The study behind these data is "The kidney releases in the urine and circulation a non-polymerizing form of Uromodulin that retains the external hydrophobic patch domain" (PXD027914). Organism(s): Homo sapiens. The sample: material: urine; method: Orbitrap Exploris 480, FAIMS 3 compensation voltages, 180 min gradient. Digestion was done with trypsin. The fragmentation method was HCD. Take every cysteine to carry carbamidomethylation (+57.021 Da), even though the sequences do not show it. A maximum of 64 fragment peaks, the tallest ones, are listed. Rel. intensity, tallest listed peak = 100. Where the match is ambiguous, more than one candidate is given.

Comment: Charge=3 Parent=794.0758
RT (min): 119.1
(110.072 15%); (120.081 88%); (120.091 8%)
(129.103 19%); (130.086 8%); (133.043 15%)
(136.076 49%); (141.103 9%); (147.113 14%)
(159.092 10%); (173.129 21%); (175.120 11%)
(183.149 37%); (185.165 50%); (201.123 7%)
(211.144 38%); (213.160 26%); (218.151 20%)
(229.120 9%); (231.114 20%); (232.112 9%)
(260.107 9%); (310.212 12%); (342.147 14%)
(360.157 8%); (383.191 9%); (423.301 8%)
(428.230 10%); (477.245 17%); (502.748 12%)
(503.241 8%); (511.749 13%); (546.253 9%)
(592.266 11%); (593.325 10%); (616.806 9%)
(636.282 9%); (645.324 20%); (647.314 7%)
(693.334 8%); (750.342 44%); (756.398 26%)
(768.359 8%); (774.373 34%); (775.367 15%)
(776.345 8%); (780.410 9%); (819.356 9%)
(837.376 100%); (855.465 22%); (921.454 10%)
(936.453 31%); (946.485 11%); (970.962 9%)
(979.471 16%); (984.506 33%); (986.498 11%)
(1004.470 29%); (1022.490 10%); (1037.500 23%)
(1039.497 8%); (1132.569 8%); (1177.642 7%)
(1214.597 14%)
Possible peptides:
#1 LVPLPPSTYVEFTVSGTDCVAK	0.99
Calculated monoisotopic mass: 2379.2032 Da
Mass error: +1.0 ppm
Share of listed intensity explained: 61%
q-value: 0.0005
Neutral mass: 2379.206 Da
Specificity: one end was not made by the enzyme
Order not fixed by the main ion series: L1-V2, P5-F12, C19-V20
Fragment ions:
(110.072 15%) [?]; (120.081 88%) [imm. F]; (120.091 8%) [?]
(129.103 19%) [y1-H2O]; (130.086 8%) [y1-NH3]; (133.043 15%) [imm. C(cam)]
(136.076 49%) [imm. Y]; (141.103 9%) [?]; (147.113 14%) [y1]
(159.092 10%) [?]; (173.129 21%) [?]; (175.120 11%) [?]
(183.149 37%) [int PL-CO]; (185.165 50%) [a2]; (201.123 7%) [y2-NH3]
(211.144 38%) [int PL]; (213.160 26%) [b2]; (218.151 20%) [y2]
(229.120 9%) [int VE]; (231.114 20%) [?]; (232.112 9%) [int CV-CO]
(260.107 9%) [int CV]; (310.212 12%) [b3]; (342.147 14%) [?]
(360.157 8%) [?]; (383.191 9%) [int PPST]; (423.301 8%) [b4]
(428.230 10%) [?]; (477.245 17%) [y4]; (502.748 12%) [?]
(503.241 8%) [?]; (511.749 13%) [?]; (546.253 9%) [?]
(592.266 11%) [y5]; (593.325 10%) [?]; (616.806 9%) [?]
(636.282 9%) [?]; (645.324 20%) [int PPSTYV]; (647.314 7%) [?]
(693.334 8%) [y6]; (750.342 44%) [y7]; (756.398 26%) [?]
(768.359 8%) [?]; (774.373 34%) [?]; (775.367 15%) [?]
(776.345 8%) [?]; (780.410 9%) [?]; (819.356 9%) [y8-H2O]
(837.376 100%) [y8]; (855.465 22%) [?]; (921.454 10%) [?]
(936.453 31%) [y9]; (946.485 11%) [?]; (970.962 9%) [y18-NH3++]
(979.471 16%) [y18++]; (984.506 33%) [?]; (986.498 11%) [?]
(1004.470 29%) [?]; (1022.490 10%) [?]; (1037.500 23%) [y10]
(1039.497 8%) [?]; (1132.569 8%) [?]; (1177.642 7%) [?]
(1214.597 14%) [?]